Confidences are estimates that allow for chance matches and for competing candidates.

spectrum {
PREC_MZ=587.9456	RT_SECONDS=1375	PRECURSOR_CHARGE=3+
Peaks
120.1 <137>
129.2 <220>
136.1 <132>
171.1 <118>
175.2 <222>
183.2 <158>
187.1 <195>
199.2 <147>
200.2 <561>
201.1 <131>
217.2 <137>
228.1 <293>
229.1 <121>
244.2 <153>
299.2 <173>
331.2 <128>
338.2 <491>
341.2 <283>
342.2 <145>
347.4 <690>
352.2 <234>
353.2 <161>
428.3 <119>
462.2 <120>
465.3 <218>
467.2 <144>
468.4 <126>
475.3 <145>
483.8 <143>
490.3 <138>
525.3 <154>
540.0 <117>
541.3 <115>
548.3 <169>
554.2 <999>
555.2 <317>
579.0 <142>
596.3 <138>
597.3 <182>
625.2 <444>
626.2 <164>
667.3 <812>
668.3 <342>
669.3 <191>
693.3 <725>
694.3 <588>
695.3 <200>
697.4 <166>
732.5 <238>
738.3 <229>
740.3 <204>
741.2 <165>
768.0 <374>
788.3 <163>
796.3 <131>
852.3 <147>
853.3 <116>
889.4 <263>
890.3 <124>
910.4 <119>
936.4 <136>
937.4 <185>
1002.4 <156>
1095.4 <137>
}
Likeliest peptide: DVHLC[+57.0215]INNELSEYR
P(correct): 99%
PTMs: carbamidomethylation on C5
Matched intensity: 39%
Organism: Drosophila melanogaster
Order not shown by the fragments: D1-H3
Annotated peaks: 554.2 (y4), 667.3 (y5), 338.2 (y2), 625.2 (b5), 668.3 (y5 iso1), 555.2 (y4 iso1), 352.2 (b3), 738.3 (b6), 175.2 (y1), 465.3 (b4), 187.1 (a2), 597.3 (a5), 548.3 (b9^2), 626.2 (b5 iso1), 852.3 (b7), 467.2 (y3), 483.8 (b8^2), 136.1 (Y immonium), 796.3 (y6), 910.4 (y7)

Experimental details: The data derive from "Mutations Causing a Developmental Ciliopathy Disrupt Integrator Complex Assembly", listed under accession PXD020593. The study's record names Drosophila melanogaster and Homo sapiens. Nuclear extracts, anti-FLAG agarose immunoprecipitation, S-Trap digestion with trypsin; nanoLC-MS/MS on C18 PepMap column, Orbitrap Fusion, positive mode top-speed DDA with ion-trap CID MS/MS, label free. Proteolytic enzyme: trypsin. Acquired on Orbitrap Fusion. Fragment tolerance: 0.5 m/z.